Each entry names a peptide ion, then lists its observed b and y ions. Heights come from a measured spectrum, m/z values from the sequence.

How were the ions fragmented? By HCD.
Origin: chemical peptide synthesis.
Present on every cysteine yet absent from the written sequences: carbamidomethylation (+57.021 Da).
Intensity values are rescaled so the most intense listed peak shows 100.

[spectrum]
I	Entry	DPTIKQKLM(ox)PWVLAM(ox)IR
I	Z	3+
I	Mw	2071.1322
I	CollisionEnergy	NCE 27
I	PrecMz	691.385
mz  height  assignment
175.119  14  y1
213.087  12  b2
288.203  5  y2
314.135  43  b3
427.219  12  b4
435.238  6  y3
501.284  100  y8^2+
506.276  28  y4
536.297  60  b9^2+
574.801  20  y9^2+
584.823  5  b10^2+
619.360  88  y5
677.863  36  b11^2+
683.372  8  b6
695.391  22  y11^2+
718.428  69  y6
727.397  30  b12^2+
759.420  30  y12^2+
783.939  9  b13^2+
811.467  5  b7
823.468  78  y13^2+
880.010  29  y14^2+
904.507  12  y7
924.551  6  b8
930.534  16  y15^2+
1001.560  80  y8
1071.587  16  b9

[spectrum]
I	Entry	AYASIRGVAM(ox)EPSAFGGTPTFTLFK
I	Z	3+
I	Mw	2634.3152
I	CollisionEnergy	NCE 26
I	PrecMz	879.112
mz  height  assignment
147.113  27  y1
235.108  28  b2
294.181  28  y2
427.245  17  y7^2+
583.287  22  b11^2+
710.848  16  b14^2+
818.452  37  b8
841.404  18  b17^2+
853.482  57  y7
889.489  19  b9
1011.551  45  y9
1036.524  22  b10
1068.572  100  y10
1165.567  81  b11
1171.578  20  b23^2+
1215.641  57  y11
1470.763  16  y14

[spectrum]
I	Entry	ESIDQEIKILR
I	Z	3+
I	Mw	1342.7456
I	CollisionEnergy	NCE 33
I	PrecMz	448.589
mz  height  assignment
175.119  41  y1
217.082  5  b2
265.195  3  y4^2+
288.203  22  y2
321.737  4  y5^2+
386.258  8  y6^2+
401.287  41  y3
450.287  15  y7^2+
507.801  100  y8^2+
529.382  58  y4
564.343  12  y9^2+
607.859  5  y10^2+
642.466  40  y5
771.509  42  y6
899.567  9  y7
1014.594  11  y8

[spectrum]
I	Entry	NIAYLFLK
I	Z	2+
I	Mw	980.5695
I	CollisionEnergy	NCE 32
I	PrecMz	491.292
mz  height  assignment
147.113  11  y1
228.134  24  b2
260.197  15  y2
299.171  6  b3
407.265  24  y3
520.349  15  y4
683.413  24  y5
754.450  100  y6
867.534  2  y7

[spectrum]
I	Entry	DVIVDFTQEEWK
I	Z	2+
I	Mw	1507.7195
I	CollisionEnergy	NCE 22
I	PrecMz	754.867
mz  height  assignment
147.113  9  y1
215.103  60  b2
328.187  100  b3
333.192  13  y2
427.255  28  b4
462.235  6  y3
484.230  1  y7^2+
541.743  1  y8^2+
542.282  9  b5
591.277  17  y4
647.819  36  y10^2+
689.350  7  b6
697.354  1  y11^2+
719.336  11  y5
790.398  5  b7
820.384  22  y6
918.457  1  b8
967.452  24  y7
1047.499  3  b9
1082.479  85  y8
1176.542  4  b10
1181.547  69  y9
1294.631  15  y10
1362.621  2  b11

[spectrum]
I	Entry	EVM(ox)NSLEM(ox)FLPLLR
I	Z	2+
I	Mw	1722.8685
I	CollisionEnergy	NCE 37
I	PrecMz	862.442
mz  height  assignment
175.119  25  y1
229.118  7  b2
288.203  10  y2
376.154  7  b3
401.287  5  y3
498.340  100  y4
577.229  1  b5
611.424  20  y5
758.492  21  y6
905.528  12  y7
1034.570  14  y8
1147.654  6  y9
1234.686  4  y10
1348.729  3  y11

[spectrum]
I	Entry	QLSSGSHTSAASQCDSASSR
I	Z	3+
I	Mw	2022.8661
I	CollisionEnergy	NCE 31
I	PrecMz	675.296
mz  height  assignment
175.119  13  y1
242.150  19  b2
262.151  8  y2
349.183  16  y3
391.659  17  y7^2+
420.220  16  y4
507.252  47  y5
622.279  70  y6
664.281  11  y13^2+
782.310  100  y7
891.869  76  y18^2+
910.368  22  y8
948.411  21  y19^2+
997.400  45  y9
1068.438  23  y10
1226.507  17  y12

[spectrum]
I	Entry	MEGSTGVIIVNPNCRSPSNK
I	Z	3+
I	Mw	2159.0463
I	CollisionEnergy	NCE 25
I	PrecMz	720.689
mz  height  assignment
147.113  3  y1
261.090  41  b2
318.112  8  b3
405.144  4  b4
445.241  2  y4
506.192  2  b5
530.254  3  y9^2+
587.275  7  y10^2+
636.809  11  y11^2+
662.281  4  b7
693.351  21  y12^2+
749.893  40  y13^2+
775.365  2  b8
799.428  10  y14^2+
827.938  28  y15^2+
878.462  25  y16^2+
888.450  2  b9
921.978  10  y17^2+
950.489  100  y18^2+
962.447  3  y8
1007.478  2  b19^2+
1015.010  30  y19^2+
1059.500  7  y9
1173.543  7  y10
1272.611  2  y11
1385.695  2  y12

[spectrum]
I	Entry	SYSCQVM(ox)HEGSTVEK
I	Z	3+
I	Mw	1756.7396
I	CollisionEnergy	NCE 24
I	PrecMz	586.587
mz  height  assignment
147.113  1  y1
251.103  14  b2
276.155  1  y2
338.135  2  b3
443.717  1  y8^2+
476.271  1  y4
517.235  2  y9^2+
566.769  4  y10^2+
620.325  2  y6
630.798  4  y11^2+
710.813  10  y12^2+
749.368  1  y7
754.329  100  y13^2+
806.324  1  b14^2+
835.861  2  y14^2+
886.427  1  y8
1033.462  1  y9
1132.530  1  y10
1260.589  1  y11

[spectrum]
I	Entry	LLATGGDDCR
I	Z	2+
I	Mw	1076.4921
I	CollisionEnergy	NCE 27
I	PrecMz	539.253
mz  height  assignment
175.119  1  y1
227.175  60  b2
298.213  14  b3
335.150  15  y2
340.127  1  y6^2+
390.651  7  y7^2+
399.260  4  b4
426.169  7  y8^2+
450.177  4  y3
456.282  1  b5
482.711  3  y9^2+
565.203  2  y4
622.225  11  y5
679.246  42  y6
743.357  1  b8
780.294  48  y7
851.331  100  y8
964.415  7  y9

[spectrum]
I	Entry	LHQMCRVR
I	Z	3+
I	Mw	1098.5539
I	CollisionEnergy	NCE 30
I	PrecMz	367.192
mz  height  assignment
175.119  54  y1
251.150  43  b2
274.187  10  y2
361.183  23  y5^2+
425.213  100  y6^2+
493.742  49  y7^2+

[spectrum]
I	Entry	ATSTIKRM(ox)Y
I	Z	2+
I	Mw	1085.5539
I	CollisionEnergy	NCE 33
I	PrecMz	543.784
mz  height  assignment
173.092  60  b2
361.172  13  b4
379.730  17  b7^2+
414.226  39  y6^2+
453.247  17  b8^2+
457.742  81  y7^2+
485.218  39  y3
508.266  64  y8^2+
613.313  72  y4
726.397  59  y5
827.444  37  y6
914.476  100  y7

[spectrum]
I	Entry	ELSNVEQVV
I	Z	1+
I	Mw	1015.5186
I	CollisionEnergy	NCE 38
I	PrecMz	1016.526
mz  height  assignment
118.086  28  y1
243.134  100  b2
330.166  30  b3
444.209  43  b4
543.277  56  b5